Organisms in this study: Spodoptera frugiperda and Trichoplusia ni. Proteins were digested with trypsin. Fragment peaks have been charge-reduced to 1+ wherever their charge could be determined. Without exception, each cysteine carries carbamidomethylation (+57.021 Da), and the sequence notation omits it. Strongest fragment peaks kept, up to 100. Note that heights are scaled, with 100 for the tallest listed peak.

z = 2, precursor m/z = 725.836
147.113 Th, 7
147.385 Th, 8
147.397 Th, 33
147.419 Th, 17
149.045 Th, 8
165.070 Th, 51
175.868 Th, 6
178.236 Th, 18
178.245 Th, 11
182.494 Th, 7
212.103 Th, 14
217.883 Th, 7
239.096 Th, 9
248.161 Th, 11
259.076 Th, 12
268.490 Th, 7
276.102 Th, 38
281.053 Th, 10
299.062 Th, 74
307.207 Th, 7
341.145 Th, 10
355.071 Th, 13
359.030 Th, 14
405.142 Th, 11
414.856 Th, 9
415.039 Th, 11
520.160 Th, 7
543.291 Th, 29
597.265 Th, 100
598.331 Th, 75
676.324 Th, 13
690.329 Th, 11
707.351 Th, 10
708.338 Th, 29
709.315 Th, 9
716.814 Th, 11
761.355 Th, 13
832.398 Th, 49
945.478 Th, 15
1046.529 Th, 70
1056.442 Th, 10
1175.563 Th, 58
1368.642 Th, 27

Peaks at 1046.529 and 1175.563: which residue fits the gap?
Gap: 129.034 | Match: glutamate (E) | Residue mass: 129.043

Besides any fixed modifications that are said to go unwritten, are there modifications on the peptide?
Yes. Reportable: oxidation on M1.

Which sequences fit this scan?
M(ox)QETLANHDFTK
Estimated confidence: very high

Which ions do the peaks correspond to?
147.11 = y1; 212.10 = b2-64; 248.16 = y2; 259.08 = b2-17; 276.10 = b2; 341.15 = b3-64; 405.14 = b3; 761.36 = y6; 832.40 = y7; 945.48 = y8; 1046.53 = y9; 1056.44 = b9; 1175.56 = y10

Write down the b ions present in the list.
b2, b3 and b9.

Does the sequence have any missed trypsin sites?
None present.

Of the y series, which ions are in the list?
y1, y2, y6, y7, y8, y9 and y10.